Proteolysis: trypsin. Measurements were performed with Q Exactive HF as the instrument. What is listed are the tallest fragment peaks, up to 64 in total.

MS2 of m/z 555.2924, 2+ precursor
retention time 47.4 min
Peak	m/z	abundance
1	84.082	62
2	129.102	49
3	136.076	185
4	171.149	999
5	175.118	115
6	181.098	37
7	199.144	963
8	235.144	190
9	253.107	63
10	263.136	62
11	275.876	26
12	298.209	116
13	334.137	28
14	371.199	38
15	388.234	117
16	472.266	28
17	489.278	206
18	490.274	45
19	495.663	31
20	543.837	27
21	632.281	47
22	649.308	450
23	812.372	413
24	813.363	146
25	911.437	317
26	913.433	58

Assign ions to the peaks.
imm(Y) 136.076
a(2) 171.149
y(1) 175.118
b(2) 199.144
internal VY-CO 235.144
internal VY 263.136
b(3) 298.209
y(4)-NH3 371.199
y(4) 388.234
y(5) 489.278
y(6)-NH3 632.281
y(6) 649.308
y(7) 812.372
y(8) 911.437

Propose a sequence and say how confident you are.
1. VVVYC[Carbamidomethyl]TGGVR: very high

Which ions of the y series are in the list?
y1, y4, y5, y6, y7 and y8.

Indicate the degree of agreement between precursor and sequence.
Since the calculated m/z is 555.2922, the error works out to +0.3 ppm.